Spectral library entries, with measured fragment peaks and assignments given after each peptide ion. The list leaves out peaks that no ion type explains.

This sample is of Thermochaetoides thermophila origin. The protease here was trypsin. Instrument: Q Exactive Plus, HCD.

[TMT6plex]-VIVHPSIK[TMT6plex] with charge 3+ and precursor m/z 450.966
110.071 | 0.67 (Imm-H)
157.097 | 0.10 (internal-PS-CO)
167.081 | 0.03 (internal-PS-H2O)
185.092 | 0.11 (internal-PS)
230.170 | 0.27 (intact tag)
235.119 | 0.02 (internal-HP)
301.243 | 0.08 (a1)
329.238 | 0.26 (b1)
337.225 | 0.22 (y4²⁺)
339.728 | 0.07 (b4²⁺)
376.275 | 0.39 (y1)
396.749 | 0.03 (y5-H2O²⁺)
405.754 | 0.02 (y5²⁺)
414.327 | 0.05 (a2)
422.765 | 0.04 (b6-H2O²⁺)
431.770 | 0.02 (b6²⁺)
442.322 | 0.67 (b2)
444.963 | 0.02 (parent-H2O³⁺)
489.359 | 0.38 (y2)
513.396 | 0.11 (a3)
541.390 | 1.00 (b3)
558.381 | 0.06 (y3-H2O)
576.391 | 0.69 (y3)
650.455 | 0.13 (a4)
655.434 | 0.03 (y4-H2O)
673.444 | 0.41 (y4)
678.450 | 0.19 (b4)
Match probability: 0.99

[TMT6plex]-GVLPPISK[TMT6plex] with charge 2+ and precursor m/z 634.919
183.149 | 0.06 (internal-LP-CO)
211.144 | 0.03 (internal-LP)
230.170 | 0.14 (intact tag)
287.191 | 0.07 (b1)
337.225 | 0.02 (y4²⁺)
358.264 | 0.13 (a2)
376.275 | 0.07 (y1)
385.751 | 0.11 (y5²⁺)
386.259 | 0.39 (b2)
463.307 | 0.12 (y2)
471.348 | 0.09 (a3)
499.343 | 0.62 (b3)
576.391 | 0.03 (y3)
596.397 | 0.04 (b4)
625.915 | 0.03 (parent-H2O²⁺)
673.443 | 0.20 (y4)
752.487 | 0.02 (y5-H2O)
770.496 | 1.00 (y5)
778.537 | 0.02 (a6)
806.534 | 0.04 (b6)
883.580 | 0.16 (y6)
893.566 | 0.03 (b7)
982.654 | 0.01 (y7)
Match probability: 0.99